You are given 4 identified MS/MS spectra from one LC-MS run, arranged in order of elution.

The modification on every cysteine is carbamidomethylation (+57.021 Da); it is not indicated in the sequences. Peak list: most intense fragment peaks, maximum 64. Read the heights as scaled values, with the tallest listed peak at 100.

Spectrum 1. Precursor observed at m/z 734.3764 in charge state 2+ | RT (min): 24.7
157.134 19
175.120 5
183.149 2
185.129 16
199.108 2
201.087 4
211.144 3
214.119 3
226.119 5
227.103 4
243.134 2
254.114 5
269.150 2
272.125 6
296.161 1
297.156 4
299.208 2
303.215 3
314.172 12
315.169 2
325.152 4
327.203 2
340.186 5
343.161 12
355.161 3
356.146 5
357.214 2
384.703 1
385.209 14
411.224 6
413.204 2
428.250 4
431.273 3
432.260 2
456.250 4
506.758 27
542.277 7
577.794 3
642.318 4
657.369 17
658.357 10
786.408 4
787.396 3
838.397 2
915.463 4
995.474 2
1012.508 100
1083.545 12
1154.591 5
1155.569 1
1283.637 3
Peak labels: 175.120 -> y1 +R | 303.215 -> y2 +K | 431.273 -> y3 +Q | 657.369 -> y5 +PE | 786.408 -> y6 +E | 915.463 -> y7 +Q[+0.9840] | 1012.508 -> y8 +P | 506.758 -> y8 2+ | 1083.545 -> y9 +A | 542.277 -> y9 2+ | 1154.591 -> y10 +A | 577.794 -> y10 2+ | 1283.637 -> y11 +E | 642.318 -> y11 2+ | 185.129 -> b2 +AI | 314.172 -> b3 +E | 385.209 -> b4 +A | 456.250 -> b5 +A | 384.703 -> y6-H2O 2+ | 995.474 -> y8-NH3 | 296.161 -> b3-H2O | 157.134 -> a2 | 357.214 -> a4 | 428.250 -> a5 | 199.108 -> int(PQ[+0.9840]-CO) | 201.087 -> int(EA) | 227.103 -> int(PQ[+0.9840]) | 243.134 -> int(IE) | 254.114 -> int(EAA-H2O) | 272.125 -> int(EAA) | 355.161 -> int(PEQ) | 356.146 -> int(PQ[+0.9840]E)
Proposed peptide: AIEAAPQ[+0.9840]EPEQKR (90%); alternatively AIEAAPQEPEQ[+0.9840]KR (10%)
The doubt is over which residue is modified.
PTMs: deamidation on Q7 | Precursor mass error: +1.2 ppm | Matched intensity: 81% | Order taken from the database: A1-I2, P9-E10

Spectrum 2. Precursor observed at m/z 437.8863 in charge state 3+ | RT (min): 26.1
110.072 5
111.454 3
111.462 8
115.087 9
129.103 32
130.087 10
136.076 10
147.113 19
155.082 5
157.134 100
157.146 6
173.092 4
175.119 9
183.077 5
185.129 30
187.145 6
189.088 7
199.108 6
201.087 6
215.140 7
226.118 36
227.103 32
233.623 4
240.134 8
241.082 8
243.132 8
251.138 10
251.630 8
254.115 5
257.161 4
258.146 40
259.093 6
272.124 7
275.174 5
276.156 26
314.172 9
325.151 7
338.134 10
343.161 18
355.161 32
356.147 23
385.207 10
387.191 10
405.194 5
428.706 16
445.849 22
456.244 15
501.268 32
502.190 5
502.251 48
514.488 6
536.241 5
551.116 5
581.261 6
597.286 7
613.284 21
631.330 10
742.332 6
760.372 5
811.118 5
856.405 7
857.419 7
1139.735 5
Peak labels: 147.113 -> y1 +K | 276.156 -> y2 +Q[+0.9840] | 405.194 -> y3 +E | 502.251 -> y4 +P | 251.630 -> y4 2+ | 856.405 -> y7 +PQE | 428.706 -> y7 2+ | 185.129 -> b2 +AI | 314.172 -> b3 +E | 385.207 -> b4 +A | 456.244 -> b5 +A | 129.103 -> y1-H2O | 130.087 -> y1-NH3 | 258.146 -> y2-H2O | 387.191 -> y3-H2O | 613.284 -> y5-H2O | 742.332 -> y6-NH3 | 157.134 -> a2 | 173.092 -> int(EA-CO) | 183.077 -> int(EA-H2O) | 199.108 -> int(EP-CO) | 201.087 -> int(EA) | 215.140 -> int(IE-CO) | 226.118 -> int(PQ) | 227.103 -> int(EP) | 240.134 -> int(AAP) | 241.082 -> int(EQ[+0.9840]-H2O) | 243.132 -> int(IE) | 254.115 -> int(EAA-H2O) | 259.093 -> int(EQ[+0.9840]) | 272.124 -> int(EAA) | 338.134 -> int(EPE-H2O) | 355.161 -> int(PQE) | 356.147 -> int(EPE) | 581.261 -> int(PQEPE)
Proposed peptide: AIEAAPQEPEQ[+0.9840]K (99%)
PTMs: deamidation on Q11 | Precursor mass error: +1.3 ppm | Matched intensity: 73% | Order taken from the database: A1-I2, P6-E8

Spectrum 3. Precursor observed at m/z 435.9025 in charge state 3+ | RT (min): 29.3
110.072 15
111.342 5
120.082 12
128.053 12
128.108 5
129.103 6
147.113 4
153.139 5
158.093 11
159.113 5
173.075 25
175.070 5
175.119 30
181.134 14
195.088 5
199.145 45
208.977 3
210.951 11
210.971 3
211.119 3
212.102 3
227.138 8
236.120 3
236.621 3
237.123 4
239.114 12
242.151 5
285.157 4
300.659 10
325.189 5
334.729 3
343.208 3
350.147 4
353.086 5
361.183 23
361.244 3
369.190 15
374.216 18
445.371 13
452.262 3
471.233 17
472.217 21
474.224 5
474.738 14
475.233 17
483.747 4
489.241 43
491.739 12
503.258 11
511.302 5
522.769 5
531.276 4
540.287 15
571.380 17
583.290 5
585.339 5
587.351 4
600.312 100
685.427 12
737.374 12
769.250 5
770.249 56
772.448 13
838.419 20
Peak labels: 175.119 -> y1 +R | 374.216 -> y3 +AQ | 503.258 -> y4 +E | 600.312 -> y5 +P | 300.659 -> y5 2+ | 737.374 -> y6 +H | 369.190 -> y6 2+ | 838.419 -> y7 +T | 483.747 -> y8 2+ +Q | 540.287 -> y9 2+ +L | 227.138 -> b2 +[+42.0106]-AL | 158.093 -> y1-NH3 | 583.290 -> y5-NH3 | 474.738 -> y8-H2O 2+ | 475.233 -> y8-NH3 2+ | 531.276 -> y9-H2O 2+ | 199.145 -> a2 | 211.119 -> int(TH-CO) | 239.114 -> int(TH) | 242.151 -> int(LQ) | 110.072 -> immonium H
Proposed peptide: [+42.0106]-ALLQTHPEAQR (99%)
PTMs: acetylation on the N-terminus | Precursor mass error: +1.5 ppm | Matched intensity: 47% | Order taken from the database: A1-L2, A9-Q10

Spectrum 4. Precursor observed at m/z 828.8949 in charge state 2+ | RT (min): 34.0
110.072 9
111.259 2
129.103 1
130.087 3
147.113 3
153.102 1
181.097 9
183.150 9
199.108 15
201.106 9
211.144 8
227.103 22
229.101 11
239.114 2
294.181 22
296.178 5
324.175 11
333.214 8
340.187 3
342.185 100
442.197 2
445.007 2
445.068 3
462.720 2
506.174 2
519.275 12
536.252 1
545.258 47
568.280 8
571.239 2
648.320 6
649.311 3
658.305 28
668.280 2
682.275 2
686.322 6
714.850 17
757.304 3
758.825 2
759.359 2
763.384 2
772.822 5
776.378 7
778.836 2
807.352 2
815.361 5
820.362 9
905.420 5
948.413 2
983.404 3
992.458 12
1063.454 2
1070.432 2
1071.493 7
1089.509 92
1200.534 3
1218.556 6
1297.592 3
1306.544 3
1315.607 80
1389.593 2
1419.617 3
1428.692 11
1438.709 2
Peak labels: 147.113 -> y1 +K | 333.214 -> y3 +SV | 519.275 -> y5 +GE | 648.320 -> y6 +E | 776.378 -> y7 +Q | 905.420 -> y8 +E | 992.458 -> y9 +S | 1089.509 -> y10 +P | 545.258 -> y10 2+ | 1218.556 -> y11 +E | 1315.607 -> y12 +P | 658.305 -> y12 2+ | 1428.692 -> y13 +L | 714.850 -> y13 2+ | 763.384 -> y14 2+ +P | 229.101 -> b2 +MP | 342.185 -> b3 +L | 568.280 -> b5 +PE | 129.103 -> y1-H2O | 130.087 -> y1-NH3 | 759.359 -> y7-NH3 | 1071.493 -> y10-H2O | 536.252 -> y10-H2O 2+ | 1200.534 -> y11-H2O | 1297.592 -> y12-H2O | 324.175 -> b3-H2O | 201.106 -> a2 | 183.150 -> int(PL-CO) | 199.108 -> int(PE-CO) | 211.144 -> int(PL) | 227.103 -> int(PE) | 340.187 -> int(LPE) | 442.197 -> int(PSEQ) | 571.239 -> int(PSEQE)
Proposed peptide: MPLPEPSEQEGESVK (99%)
PTMs: none | Precursor mass error: +2.4 ppm | Matched intensity: 83% | Order taken from the database: G11-E12, S13-V14

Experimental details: Sample source (organism): Homo sapiens. Proteolytic enzyme: trypsin. Peptides were fragmented with HCD.